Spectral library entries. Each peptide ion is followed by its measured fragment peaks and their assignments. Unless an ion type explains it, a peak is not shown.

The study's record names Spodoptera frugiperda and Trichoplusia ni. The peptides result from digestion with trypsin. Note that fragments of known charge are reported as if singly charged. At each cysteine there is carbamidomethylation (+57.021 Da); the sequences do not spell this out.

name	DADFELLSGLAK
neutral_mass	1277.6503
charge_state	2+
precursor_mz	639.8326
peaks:
120.081 ... 54 "imm(F)"
129.102 ... 19 "y1-H2O"
130.086 ... 11 "y1-NH3"
147.113 ... 26 "y1"
159.076 ... 100 "a2"
187.071 ... 84 "b2"
218.150 ... 32 "y2"
235.108 ... 41 "int DF-CO"
243.134 ... 10 "int EL"
249.123 ... 10 "int FE-CO"
258.145 ... 19 "int LSG"
263.103 ... 19 "int DF"
277.118 ... 23 "int FE"
302.098 ... 78 "b3"
329.182 ... 9 "int SGLA"
331.233 ... 9 "y3"
371.229 ... 8 "y4-NH3"
388.255 ... 26 "y4"
390.203 ... 8 "int FEL"
392.145 ... 19 "int DFE"
475.288 ... 52 "y5"
588.371 ... 41 "y6"
701.456 ... 45 "y7"
812.487 ... 9 "y8-H2O"
830.497 ... 35 "y8"
977.567 ... 16 "y9"
1092.592 ... 11 "y10"
$$$$
Reliability: very strong

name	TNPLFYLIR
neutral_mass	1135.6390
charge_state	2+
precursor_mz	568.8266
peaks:
120.081 ... 63 "imm(F)"
136.076 ... 16 "imm(Y)"
175.119 ... 49 "y1"
183.149 ... 78 "int PL-CO"
199.072 ... 11 "b2-NH3"
211.144 ... 39 "int PL"
216.098 ... 38 "b2"
564.351 ... 38 "y4"
711.420 ... 100 "y5"
824.506 ... 42 "y6"
921.557 ... 93 "y7"
$$$$
Reliability: very strong